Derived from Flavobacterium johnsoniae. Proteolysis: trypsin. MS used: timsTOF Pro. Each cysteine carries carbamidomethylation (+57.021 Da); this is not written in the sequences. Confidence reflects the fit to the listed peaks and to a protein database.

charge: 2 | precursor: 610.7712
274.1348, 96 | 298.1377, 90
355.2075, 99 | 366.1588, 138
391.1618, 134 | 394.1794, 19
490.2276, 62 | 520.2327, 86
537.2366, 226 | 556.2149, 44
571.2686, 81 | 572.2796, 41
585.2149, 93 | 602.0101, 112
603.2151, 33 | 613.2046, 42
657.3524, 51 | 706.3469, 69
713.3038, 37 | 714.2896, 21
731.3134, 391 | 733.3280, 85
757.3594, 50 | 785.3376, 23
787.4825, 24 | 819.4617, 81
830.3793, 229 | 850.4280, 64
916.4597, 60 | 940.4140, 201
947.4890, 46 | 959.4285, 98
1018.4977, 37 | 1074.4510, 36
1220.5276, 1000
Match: FDQVCSEAHK
Conf.: near certain, 99%
Runners-up: none found
Chemical formula: C51H77N15O18S
Theoretical neutral mass: 1219.5292 Da
Bond coverage: 4 of 9
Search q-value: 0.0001
Observed mass: 1219.528 Da
Ion assignments:
355.21 → y3
366.16 → y6++
391.16 → b3
490.23 → b4
537.24 → y9++
713.30 → y6-H2O
714.29 → y6-NH3
731.31 → y6
830.38 → y7
1220.53 → parent